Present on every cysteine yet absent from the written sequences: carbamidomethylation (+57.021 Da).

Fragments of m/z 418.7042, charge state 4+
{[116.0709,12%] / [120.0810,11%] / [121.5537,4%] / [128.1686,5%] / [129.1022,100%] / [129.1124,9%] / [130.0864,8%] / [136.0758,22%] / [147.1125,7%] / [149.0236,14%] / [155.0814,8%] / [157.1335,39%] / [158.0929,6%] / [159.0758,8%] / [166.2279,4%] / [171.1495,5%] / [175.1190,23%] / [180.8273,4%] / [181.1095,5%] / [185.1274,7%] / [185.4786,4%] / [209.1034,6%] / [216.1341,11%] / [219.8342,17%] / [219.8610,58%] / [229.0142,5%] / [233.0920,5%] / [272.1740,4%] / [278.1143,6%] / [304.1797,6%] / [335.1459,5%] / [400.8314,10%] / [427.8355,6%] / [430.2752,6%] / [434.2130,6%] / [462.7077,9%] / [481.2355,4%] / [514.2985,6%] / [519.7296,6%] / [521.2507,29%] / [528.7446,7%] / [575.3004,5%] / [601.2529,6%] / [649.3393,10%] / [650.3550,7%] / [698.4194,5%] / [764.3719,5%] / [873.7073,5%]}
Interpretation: ALASKYNCDKSVCR (99%)
Backbone bonds with an ion: 10 of 13
Protein: Ubiquitin-ribosomal protein eL40A fusion protein (RPL40A, P0CH08)
Fragment assignments: 129.1124 [imm. R], 136.0758 [imm. Y], 157.1335 [a2], 158.0929 [y1-NH3], 175.1190 [y1], 185.1274 [b2], 209.1034 [y3-NH3^2], 335.1459 [y2], 434.2130 [y3], 462.7077 [y7^2], 519.7296 [y8^2], 521.2507 [y4], 601.2529 [y9^2], 649.3393 [y5], 764.3719 [y6]

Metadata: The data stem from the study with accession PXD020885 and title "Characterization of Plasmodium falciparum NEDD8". The sample originates from Saccharomyces cerevisiae. Sample conditions: strain: BY4741; material: anti-HA immunoprecipitate of cell lysate; genotype: rub1 deletion expressing HA-tagged yeast Rub1; treatment: anti-HA immunoprecipitation; medium: YPD; extract: in-gel tryptic digest. Peptides were produced with trypsin as the protease. MS/MS on Q Exactive HF, fragmentation by HCD.